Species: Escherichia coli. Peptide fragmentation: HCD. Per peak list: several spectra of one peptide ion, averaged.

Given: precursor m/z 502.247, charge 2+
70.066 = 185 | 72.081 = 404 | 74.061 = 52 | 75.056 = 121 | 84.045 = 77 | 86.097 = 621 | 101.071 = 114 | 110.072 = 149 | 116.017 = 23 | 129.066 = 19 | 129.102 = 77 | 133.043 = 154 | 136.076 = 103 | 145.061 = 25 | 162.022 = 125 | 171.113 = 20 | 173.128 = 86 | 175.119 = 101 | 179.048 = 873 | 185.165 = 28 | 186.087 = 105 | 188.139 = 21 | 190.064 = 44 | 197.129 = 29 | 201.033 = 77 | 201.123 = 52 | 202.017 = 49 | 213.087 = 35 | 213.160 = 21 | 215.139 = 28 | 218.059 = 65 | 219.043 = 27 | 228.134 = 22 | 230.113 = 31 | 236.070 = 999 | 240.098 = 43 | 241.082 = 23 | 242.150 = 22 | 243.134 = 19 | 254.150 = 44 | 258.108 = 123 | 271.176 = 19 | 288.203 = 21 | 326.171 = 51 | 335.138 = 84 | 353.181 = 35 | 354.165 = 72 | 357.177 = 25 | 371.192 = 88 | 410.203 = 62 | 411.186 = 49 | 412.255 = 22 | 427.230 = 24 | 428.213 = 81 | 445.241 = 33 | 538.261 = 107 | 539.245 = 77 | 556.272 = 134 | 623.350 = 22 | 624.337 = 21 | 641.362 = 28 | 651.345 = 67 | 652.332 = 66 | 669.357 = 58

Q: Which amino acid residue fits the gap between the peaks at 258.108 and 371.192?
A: The observed gap, 113.084, agrees with the residue mass of leucine or isoleucine (L/I), 113.084.

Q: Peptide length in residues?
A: A total of 9 residues.

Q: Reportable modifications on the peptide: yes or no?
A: Yes, this peptide has carbamidomethylation on C9.

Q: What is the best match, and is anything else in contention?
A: QEIGQIVGC(cam)
Confidence: confident

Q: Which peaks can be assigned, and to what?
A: 179.05 -> y1 +C(cam) | 236.07 -> y2 +G | 335.14 -> y3 +V | 258.11 -> b2 +QE | 371.19 -> b3 +I | 428.21 -> b4 +G | 556.27 -> b5 +Q | 669.36 -> b6 +I | 218.06 -> y2-H2O | 240.10 -> b2-H2O | 241.08 -> b2-NH3 | 353.18 -> b3-H2O | 354.17 -> b3-NH3 | 410.20 -> b4-H2O | 411.19 -> b4-NH3 | 538.26 -> b5-H2O | 539.25 -> b5-NH3 | 651.35 -> b6-H2O | 652.33 -> b6-NH3 | 101.07 -> a1 | 230.11 -> a2 | 641.36 -> a6 | 171.11 -> int IG | 185.17 -> int IV-CO | 186.09 -> int GQ | 213.16 -> int IV | 215.14 -> int EI-CO | 242.15 -> int QI | 243.13 -> int EI | 412.26 -> int IGQI | 72.08 -> immonium V | 84.05 -> immonium E-H2O | 86.10 -> immonium L/I | 133.04 -> immonium C(cam)

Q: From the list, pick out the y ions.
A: y1, y2 and y3.

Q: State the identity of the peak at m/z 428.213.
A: The ion b4 accounts for m/z 428.213: the first 4 residues (QEIG), charge 1+.

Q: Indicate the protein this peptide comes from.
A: DNA-binding transcriptional dual regulator CRP (crp, P0ACJ8), residues 171 to 179.

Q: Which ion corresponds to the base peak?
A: m/z 236.070 is assigned as y2, that is, the last 2 residues (GC), charge 1+.